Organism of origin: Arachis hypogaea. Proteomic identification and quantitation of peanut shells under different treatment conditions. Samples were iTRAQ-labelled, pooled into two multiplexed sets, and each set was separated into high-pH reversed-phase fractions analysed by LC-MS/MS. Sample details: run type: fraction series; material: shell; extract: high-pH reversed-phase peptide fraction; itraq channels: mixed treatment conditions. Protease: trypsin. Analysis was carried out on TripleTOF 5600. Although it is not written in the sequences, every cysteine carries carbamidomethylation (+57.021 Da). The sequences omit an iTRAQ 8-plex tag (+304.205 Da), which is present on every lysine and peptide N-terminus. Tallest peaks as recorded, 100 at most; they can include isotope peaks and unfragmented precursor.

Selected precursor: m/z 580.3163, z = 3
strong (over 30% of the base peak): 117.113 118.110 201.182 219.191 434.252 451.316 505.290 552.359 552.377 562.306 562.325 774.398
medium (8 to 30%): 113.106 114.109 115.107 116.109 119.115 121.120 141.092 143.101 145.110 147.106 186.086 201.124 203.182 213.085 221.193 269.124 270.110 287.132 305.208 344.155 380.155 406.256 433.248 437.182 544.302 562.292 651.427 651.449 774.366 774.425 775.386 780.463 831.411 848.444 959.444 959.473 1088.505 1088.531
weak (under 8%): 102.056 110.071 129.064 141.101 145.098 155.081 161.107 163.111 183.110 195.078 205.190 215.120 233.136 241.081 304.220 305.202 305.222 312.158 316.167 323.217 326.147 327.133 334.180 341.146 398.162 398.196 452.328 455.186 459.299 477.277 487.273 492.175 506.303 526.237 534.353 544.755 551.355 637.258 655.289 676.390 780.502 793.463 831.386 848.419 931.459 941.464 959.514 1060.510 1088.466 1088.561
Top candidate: EAGPDGQEVTK
How sure: secure, 99%
Error: -5.0 ppm
Share of listed intensity explained: 50%
Order taken from the database: P4-D5
Identified fragments: y1 = 451.316 | y2 = 552.359 | y3 = 651.427 | y4 = 780.463 | b1 = 434.252 | b2 = 505.290 | b3 = 562.306 | b5 = 774.398 | b6 = 831.411 | b7 = 959.473 | b8 = 1088.505 | y2-H2O = 534.353 | b2-H2O = 487.273 | b3-H2O = 544.302 | b7-H2O = 941.464 | a1 = 406.256 | a8 = 1060.510 | int(PDGQ) = 398.162 | imm E = 102.056 | whole tag = 305.208 | tag reporter = 113.106 | tag reporter = 114.109 | tag reporter = 115.107 | tag reporter = 116.109 | tag reporter = 117.113 | tag reporter = 118.110 | tag reporter = 119.115 | tag reporter = 121.120